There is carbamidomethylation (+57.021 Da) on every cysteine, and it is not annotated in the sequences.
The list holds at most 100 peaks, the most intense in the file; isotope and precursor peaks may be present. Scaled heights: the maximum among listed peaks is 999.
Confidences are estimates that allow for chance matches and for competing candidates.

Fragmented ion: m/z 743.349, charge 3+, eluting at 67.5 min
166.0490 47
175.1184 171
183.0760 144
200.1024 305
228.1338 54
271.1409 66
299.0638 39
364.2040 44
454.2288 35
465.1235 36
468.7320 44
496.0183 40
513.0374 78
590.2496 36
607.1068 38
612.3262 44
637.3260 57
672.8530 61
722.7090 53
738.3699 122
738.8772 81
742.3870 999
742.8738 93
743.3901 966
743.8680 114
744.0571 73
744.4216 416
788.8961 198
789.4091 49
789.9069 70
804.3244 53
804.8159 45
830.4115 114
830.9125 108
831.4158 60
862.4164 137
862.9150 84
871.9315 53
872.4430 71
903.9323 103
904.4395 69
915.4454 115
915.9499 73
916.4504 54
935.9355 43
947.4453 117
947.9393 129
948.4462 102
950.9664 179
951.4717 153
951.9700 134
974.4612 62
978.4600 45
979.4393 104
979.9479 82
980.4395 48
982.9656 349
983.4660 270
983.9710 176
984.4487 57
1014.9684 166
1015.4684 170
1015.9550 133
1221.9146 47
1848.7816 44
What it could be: {"AQASM(ox)M(ox)TMASLEMTNPAVRR": "90%"}
Mods: oxidation on M5 and oxidation on M6 | Bonds covered: 9 of 19 | Species: Bacillus atrophaeus
Assignments: y1 (175.1184); b2-NH3 (183.0760); b2 (200.1024); b3 (271.1409); y11 2+ (637.3260); y12 2+ (672.8530); y13 2+ (738.3699); y13 2+ 13C (738.8772); y14 2+ (788.8961); y15-CH4SO 2+ (830.4115); y15-CH4SO 2+ 13C (830.9125); y15-CH4SO 2+ 13C2 (831.4158); y15 2+ (862.4164); y15 2+ 13C (862.9150); y16-CH4SO 2+ (903.9323); y16-CH4SO 2+ 13C (904.4395); y16 2+ (935.9355); y17-CH4SO 2+ (947.4453); y17-CH4SO 2+ 13C (947.9393); y17-CH4SO 2+ 13C2 (948.4462); y17 2+ (979.4393); y17 2+ 13C (979.9479); y18-CH4SO 2+ (982.9656); y18-CH4SO 2+ 13C (983.4660); y18-CH4SO 2+ 13C2 (983.9710); y18 2+ (1014.9684); y18 2+ 13C (1015.4684)

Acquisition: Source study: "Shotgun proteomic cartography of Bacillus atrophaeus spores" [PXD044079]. This one is from Bacillus atrophaeus ATCC 9372. Protease used: trypsin. Instrument of acquisition: Q Exactive HF.